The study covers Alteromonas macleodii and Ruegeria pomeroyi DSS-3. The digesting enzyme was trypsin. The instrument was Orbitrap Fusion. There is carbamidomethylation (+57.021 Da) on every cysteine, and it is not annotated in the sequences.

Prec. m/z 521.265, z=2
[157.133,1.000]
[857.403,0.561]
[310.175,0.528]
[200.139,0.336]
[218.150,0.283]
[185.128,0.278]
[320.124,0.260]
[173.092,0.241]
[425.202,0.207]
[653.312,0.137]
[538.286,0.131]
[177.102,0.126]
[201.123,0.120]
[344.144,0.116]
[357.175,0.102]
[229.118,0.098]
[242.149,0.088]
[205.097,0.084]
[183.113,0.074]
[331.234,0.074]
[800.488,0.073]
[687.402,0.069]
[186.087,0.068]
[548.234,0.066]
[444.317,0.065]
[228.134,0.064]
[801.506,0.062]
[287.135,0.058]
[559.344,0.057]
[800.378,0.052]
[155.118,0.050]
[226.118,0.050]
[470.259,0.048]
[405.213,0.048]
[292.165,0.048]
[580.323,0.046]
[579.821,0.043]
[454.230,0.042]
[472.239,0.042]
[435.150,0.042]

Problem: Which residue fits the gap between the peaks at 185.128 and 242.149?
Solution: That is a gap of 57.021, so it matches glycine (G) (residue mass 57.021).

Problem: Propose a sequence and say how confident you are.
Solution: ALGFDIDYK, probability 99%

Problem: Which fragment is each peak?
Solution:
ion	m/z
a2	157.13
internal GF-CO	177.10
b2	185.13
internal DI-CO	201.12
internal GF	205.10
internal DI	229.12
b3	242.15
y2-H2O	292.17
y2	310.18
internal GFD	320.12
internal DID	344.14
y3	425.20
y4	538.29
y5	653.31
y6	800.38
y7	857.40
Apparently also in the isolation window: TANIDDKLQDLIAK, charge 3, m/z 519.95; its peaks: b2 173.09, y2 218.15, b3 287.14, y3 331.23, y4 444.32, y5 559.34, y6 687.40, y7 800.49